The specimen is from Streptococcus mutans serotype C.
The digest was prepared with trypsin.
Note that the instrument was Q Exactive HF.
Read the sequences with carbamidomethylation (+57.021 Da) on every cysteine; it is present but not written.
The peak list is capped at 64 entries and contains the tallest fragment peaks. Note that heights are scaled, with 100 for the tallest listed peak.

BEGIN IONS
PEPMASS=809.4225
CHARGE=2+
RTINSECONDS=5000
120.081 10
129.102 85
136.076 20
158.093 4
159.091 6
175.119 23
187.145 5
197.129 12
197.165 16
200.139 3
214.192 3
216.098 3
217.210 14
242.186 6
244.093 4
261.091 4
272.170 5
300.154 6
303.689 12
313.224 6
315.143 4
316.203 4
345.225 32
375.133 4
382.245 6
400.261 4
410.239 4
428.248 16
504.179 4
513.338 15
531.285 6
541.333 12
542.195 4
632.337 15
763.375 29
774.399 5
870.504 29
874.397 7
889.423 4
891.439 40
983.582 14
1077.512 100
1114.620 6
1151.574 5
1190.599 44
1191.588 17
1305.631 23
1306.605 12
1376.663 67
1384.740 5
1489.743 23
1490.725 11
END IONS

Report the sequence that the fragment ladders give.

A precursor at m/z 809.4225 with charge 2+ means a neutral mass of 1616.830 Da.

y ladder from the C-terminus, baseline water + proton = 19.018:
y1 175.119: +156.101 = R
y3 345.225: +170.106 = perhaps A + V, or G + L/I (order unknown)
y? 531.285: +186.060 = perhaps W, or A + D, or E + G (order unknown)
y? 632.337: +101.052 = T
y? 763.375: +131.038 = M
y? 891.439: +128.064 = Q
y? 1077.512: +186.073 = W
y? 1190.599: +113.087 = L/I
y? 1305.631: +115.032 = D
y? 1376.663: +71.032 = A
y? 1489.743: +113.080 = L/I
The gap from the last y ion to the whole peptide (MH+) is 128.09, which corresponds to K

b ions in order from the N-terminus, measured from a proton (1.007):
b2 242.186: +241.179 = perhaps K + L/I (order unknown)
b3 313.224: +71.038 = A
b4 428.248: +115.024 = D
b5 541.333: +113.085 = L/I

Reading, N- to C-terminus: KLADLWQMT[186.060 Da][170.106 Da]R (unresolved stretches are given as masses). L = Leu or Ile.

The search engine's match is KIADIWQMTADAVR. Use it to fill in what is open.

AD accounts for the 186.060 gap (calc. 186.064).
AV accounts for the 170.106 gap (calc. 170.106).
Whole peptide: calculated 1616.834 Da, measured 1616.830.

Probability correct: 99%
Ions assigned: 158.093 -> y1-NH3, 159.091 -> imm(W), 175.119 -> y1, 214.192 -> a2, 242.186 -> b2, 300.154 -> IAD internal, 313.224 -> b3, 315.143 -> WQ internal, 345.225 -> y3, 410.239 -> b4-H2O, 428.248 -> b4, 513.338 -> a5, 531.285 -> y5, 541.333 -> b5, 632.337 -> y6, 763.375 -> y7, 874.397 -> y8-NH3, 891.439 -> y8, 1077.512 -> y9, 1190.599 -> y10, 1305.631 -> y11, 1376.663 -> y12, 1489.743 -> y13